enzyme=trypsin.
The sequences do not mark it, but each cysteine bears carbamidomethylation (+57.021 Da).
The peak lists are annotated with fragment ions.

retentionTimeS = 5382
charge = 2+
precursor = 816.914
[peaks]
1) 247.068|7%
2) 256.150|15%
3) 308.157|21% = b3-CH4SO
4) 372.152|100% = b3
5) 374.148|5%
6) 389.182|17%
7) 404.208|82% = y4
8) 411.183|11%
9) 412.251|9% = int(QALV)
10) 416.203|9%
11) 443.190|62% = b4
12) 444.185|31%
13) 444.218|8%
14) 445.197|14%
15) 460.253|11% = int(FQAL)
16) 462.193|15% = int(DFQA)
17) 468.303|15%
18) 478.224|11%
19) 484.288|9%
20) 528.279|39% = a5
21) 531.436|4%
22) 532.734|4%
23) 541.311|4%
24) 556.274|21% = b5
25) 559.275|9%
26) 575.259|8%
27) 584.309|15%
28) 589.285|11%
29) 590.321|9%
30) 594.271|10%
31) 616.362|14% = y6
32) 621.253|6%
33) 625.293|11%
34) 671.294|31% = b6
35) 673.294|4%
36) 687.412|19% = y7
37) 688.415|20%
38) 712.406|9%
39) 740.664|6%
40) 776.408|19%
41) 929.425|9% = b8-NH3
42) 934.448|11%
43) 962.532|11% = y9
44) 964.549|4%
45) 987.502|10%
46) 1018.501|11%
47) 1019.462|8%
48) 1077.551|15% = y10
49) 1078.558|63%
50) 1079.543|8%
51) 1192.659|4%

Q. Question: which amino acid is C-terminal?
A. The residue is lysine (K).

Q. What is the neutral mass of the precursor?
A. Neutral mass: 1631.813 Da; formula: (m/z − 1.00728) × 2.

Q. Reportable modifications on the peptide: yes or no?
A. Yes. Present: cyclisation to pyroglutamate on the N-terminus and oxidation on M3.

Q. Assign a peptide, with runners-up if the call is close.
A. [Gln->pyro-Glu]-QLM[Oxidation]ALDFQALVAGEK
Confidence in the match: 0.99

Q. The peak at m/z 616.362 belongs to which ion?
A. The signal at m/z 616.362 corresponds to y6, namely the last 6 residues (LVAGEK), charge 1+.

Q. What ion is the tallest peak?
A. The annotation at m/z 372.152 is b3, which stands for the first 3 residues (QLM), charge 1+.

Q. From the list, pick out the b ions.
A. b3, b4, b5 and b6.